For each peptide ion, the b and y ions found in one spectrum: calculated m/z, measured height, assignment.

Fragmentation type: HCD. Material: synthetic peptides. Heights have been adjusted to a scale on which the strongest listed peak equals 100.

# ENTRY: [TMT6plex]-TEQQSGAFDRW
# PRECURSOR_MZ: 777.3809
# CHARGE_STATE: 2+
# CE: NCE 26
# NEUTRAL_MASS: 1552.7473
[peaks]
[1223.544, 26] = y10
[1193.564, 100] = b9
[1094.501, 26] = y9
[1078.537, 14] = b8
[966.443, 12] = y8
[931.468, 33] = b7
[860.431, 12] = b6
[838.384, 14] = y7
[803.410, 21] = b5
[751.352, 12] = y6
[716.378, 21] = b4
[675.336, 60] = b10^2
[623.294, 5] = y4
[588.319, 14] = b3
[460.260, 29] = b2
[361.198, 74] = y2
[331.218, 12] = b1

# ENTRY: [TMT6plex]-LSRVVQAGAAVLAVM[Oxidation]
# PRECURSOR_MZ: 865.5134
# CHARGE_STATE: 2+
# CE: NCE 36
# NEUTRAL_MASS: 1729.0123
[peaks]
[1465.905, 2] = b13
[1394.868, 2] = b12
[1281.784, 9] = b11
[1182.716, 10] = b10
[1111.678, 3] = b9
[1040.641, 2] = b8
[912.583, 2] = b6
[784.524, 2] = b5
[782.990, 3] = b14^2
[733.456, 37] = b13^2
[697.938, 52] = b12^2
[641.396, 96] = b11^2
[591.861, 100] = b10^2
[586.387, 3] = b3
[556.343, 25] = b9^2
[520.824, 7] = b8^2
[492.314, 3] = b7^2
[449.243, 2] = y4
[343.254, 4] = b1
[336.159, 3] = y3
[265.122, 24] = y2
[166.053, 36] = y1

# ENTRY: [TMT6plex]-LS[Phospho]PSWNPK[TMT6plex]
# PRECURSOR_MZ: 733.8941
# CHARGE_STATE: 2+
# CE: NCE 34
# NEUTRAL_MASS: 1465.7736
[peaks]
[994.460, 5] = b6
[957.536, 42] = y6
[860.483, 4] = y5
[773.451, 9] = y4
[587.371, 20] = y3
[510.253, 11] = b2
[473.328, 100] = y2
[376.276, 16] = y1
[343.254, 26] = b1

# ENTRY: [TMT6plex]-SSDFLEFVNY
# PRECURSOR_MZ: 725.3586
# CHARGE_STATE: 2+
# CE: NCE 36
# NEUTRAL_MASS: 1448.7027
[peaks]
[1154.593, 3] = b8
[1055.525, 27] = b7
[908.456, 100] = b6
[779.414, 34] = b5
[666.330, 41] = b4
[519.261, 24] = b3
[404.234, 1] = b2
[317.202, 2] = b1
[296.124, 7] = y2
[182.081, 4] = y1

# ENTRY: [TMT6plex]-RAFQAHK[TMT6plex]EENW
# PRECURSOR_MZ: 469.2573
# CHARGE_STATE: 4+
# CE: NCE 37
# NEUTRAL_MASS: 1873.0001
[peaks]
[940.531, 17] = b6
[803.473, 33] = b5
[732.435, 17] = b4
[604.377, 9] = b3
[557.311, 94] = b10^3
[519.296, 90] = b9^3
[476.282, 100] = b8^3
[470.769, 35] = b6^2
[433.268, 77] = b7^3
[402.240, 76] = b5^2
[386.271, 6] = b1
[366.721, 49] = b4^2
[314.182, 47] = b6^3
[205.097, 27] = y1
[193.639, 6] = b1^2

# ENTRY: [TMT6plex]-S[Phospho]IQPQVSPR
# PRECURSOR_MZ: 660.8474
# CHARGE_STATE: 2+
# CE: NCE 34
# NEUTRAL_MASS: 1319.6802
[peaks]
[962.491, 6] = b6
[924.526, 32] = y8
[863.423, 6] = b5
[811.442, 23] = y7
[683.383, 100] = y6
[638.311, 68] = b3
[586.331, 4] = y5
[510.253, 3] = b2
[458.272, 10] = y4
[397.169, 37] = b1
[359.204, 28] = y3
[272.172, 29] = y2
[175.119, 15] = y1

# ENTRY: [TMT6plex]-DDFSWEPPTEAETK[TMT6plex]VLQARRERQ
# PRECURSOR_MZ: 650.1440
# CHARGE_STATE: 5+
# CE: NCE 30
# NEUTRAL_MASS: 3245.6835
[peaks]
[1071.103, 6] = y16^2
[1022.577, 2] = y15^2
[1009.446, 35] = b6
[880.404, 36] = b5
[789.770, 3] = y18^3
[746.755, 100] = y17^3
[714.404, 95] = y16^3
[694.325, 68] = b4
[682.054, 25] = y15^3
[648.371, 12] = y14^3
[607.292, 25] = b3
[605.357, 12] = y13^3
[588.321, 4] = y4
[581.678, 3] = y12^3
[578.339, 4] = y9^2
[538.664, 5] = y11^3
[528.805, 3] = y8^2
[460.224, 29] = b2
[432.220, 3] = y3
[345.197, 10] = b1
[303.178, 4] = y2
[147.076, 9] = y1

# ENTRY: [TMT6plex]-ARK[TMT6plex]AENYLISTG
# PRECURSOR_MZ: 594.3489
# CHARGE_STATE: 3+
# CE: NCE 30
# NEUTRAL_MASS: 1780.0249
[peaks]
[802.980, 39] = b10^2
[759.464, 73] = b9^2
[702.922, 100] = b8^2
[646.380, 37] = b7^2
[564.848, 5] = b6^2
[507.827, 6] = b5^2
[377.203, 2] = y4
[301.207, 3] = b1
[264.119, 15] = y3
[177.087, 29] = y2